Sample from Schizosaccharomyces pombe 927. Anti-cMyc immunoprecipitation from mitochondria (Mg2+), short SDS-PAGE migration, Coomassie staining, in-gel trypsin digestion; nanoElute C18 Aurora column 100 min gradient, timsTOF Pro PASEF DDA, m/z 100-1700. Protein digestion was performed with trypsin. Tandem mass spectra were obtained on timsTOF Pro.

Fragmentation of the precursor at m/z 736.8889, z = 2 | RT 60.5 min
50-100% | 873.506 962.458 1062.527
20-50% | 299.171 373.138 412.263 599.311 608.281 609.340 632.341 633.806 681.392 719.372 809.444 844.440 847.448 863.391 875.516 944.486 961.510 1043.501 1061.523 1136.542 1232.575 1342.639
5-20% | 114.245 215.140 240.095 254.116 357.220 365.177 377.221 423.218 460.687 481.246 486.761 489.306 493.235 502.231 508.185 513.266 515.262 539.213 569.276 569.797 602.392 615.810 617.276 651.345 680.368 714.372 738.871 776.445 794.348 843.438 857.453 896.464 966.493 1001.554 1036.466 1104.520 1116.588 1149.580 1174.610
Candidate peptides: {"ANLIVDQSLDTQR": 0.90}
Molecular formula: C61H105N19O23
Theoretical neutral mass: 1471.7631 Da
Precursor mass error: +0.1 ppm
Share of listed intensity explained: 21%
Protein match: Paired amphipathic helix protein pst2 (pst2, O13919)
Organism: Schizosaccharomyces pombe
Measured neutral mass: 1471.763 Da
Residues the ladder does not order: A1-L3, D6-Q7, L9-R13
Marked peaks:
mz,ion
632.341,y5
719.372,y6
962.458,y8
1061.523,y9
1174.610,y10
299.171,b3
412.263,b4
502.231,y4-NH3
1043.501,y9-H2O
Another precursor seems to contribute: IQQC[+57.0215]TYASVFTR [z=2] - y5 609.340, y7 843.438, y8 944.486, y9 1104.520, y10 1232.575